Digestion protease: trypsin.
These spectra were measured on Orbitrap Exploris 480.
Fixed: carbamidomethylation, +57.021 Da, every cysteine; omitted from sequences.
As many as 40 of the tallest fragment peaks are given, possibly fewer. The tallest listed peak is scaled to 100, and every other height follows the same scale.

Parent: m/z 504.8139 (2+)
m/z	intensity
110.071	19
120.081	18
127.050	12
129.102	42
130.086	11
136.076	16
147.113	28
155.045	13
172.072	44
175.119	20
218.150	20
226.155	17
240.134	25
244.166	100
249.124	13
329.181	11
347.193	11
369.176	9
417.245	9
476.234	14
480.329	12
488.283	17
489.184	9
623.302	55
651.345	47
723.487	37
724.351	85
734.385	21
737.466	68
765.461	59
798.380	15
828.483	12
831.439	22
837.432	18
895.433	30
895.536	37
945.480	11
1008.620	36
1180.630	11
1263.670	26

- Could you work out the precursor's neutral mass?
  M = (m/z − 1.00728) × 2 = 1007.613 Da.

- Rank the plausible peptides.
  LGDIRPIPK 99%

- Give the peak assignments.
    129.102 y1-H2O
  130.086 y1-NH3
  147.113 y1
  226.155 y2-H2O
  244.166 y2
  480.329 int. IRPI
  723.487 y6
  737.466 a7
  765.461 b7
  895.536 y8
  1008.620 prec

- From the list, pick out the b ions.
  b7.

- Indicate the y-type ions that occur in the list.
  y1, y2, y6 and y8.

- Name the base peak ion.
  The signal at m/z 244.166 is annotated y2: the last 2 residues (PK), charge 1+.